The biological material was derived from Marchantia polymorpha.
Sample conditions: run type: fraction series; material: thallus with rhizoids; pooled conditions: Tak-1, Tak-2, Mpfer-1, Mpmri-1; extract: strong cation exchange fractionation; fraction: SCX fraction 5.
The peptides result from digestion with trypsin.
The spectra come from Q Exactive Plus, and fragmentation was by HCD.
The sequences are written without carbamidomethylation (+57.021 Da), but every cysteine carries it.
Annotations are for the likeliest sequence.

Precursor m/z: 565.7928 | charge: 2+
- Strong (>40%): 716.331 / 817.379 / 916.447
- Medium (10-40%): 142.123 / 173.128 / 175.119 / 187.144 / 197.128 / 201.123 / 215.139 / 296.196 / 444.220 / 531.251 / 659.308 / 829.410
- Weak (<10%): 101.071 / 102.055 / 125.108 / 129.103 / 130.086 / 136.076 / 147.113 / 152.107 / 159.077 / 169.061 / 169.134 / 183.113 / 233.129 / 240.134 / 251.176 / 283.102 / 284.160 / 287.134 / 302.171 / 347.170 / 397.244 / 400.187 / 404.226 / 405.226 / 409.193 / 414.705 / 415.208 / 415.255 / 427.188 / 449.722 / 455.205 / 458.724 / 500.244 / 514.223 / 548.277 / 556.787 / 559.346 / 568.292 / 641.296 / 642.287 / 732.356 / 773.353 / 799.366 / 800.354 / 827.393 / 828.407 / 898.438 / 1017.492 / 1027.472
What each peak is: 175.119 y1 +R | 347.170 y3 +GD | 444.220 y4 +P | 531.251 y5 +S | 659.308 y6 +Q | 716.331 y7 +G | 817.379 y8 +T | 409.193 y8^2 | 916.447 y9 +V | 458.724 y9^2 | 1017.492 y10 +T | 215.139 b2 +LT | 415.255 b4 +VT | 514.223 y5-NH3 | 641.296 y6-H2O | 642.287 y6-NH3 | 799.366 y8-H2O | 800.354 y8-NH3 | 400.187 y8-H2O^2 | 898.438 y9-H2O | 449.722 y9-H2O^2 | 500.244 y10-H2O^2 | 197.128 b2-H2O | 296.196 b3-H2O | 397.244 b4-H2O | 187.144 a2 | 556.787 prec-H2O^2 | 159.077 internal TG | 173.128 internal TV-CO | 183.113 internal TV-H2O | 201.123 internal TV | 284.160 internal TVT-H2O | 287.134 internal TGQ | 302.171 internal TVT | 101.071 imm. Q
Potential peptides: {"LTVTGQSPGDR": "secure, 99%"}
Modifications: none
Molecular formula: C46H79N15O18
Precursor error: -1.5 ppm
Intensity explained: 82%
Backbone bonds with an ion: 9 of 10
Organism: Marchantia polymorpha
Stretches of unproven order: G9-D10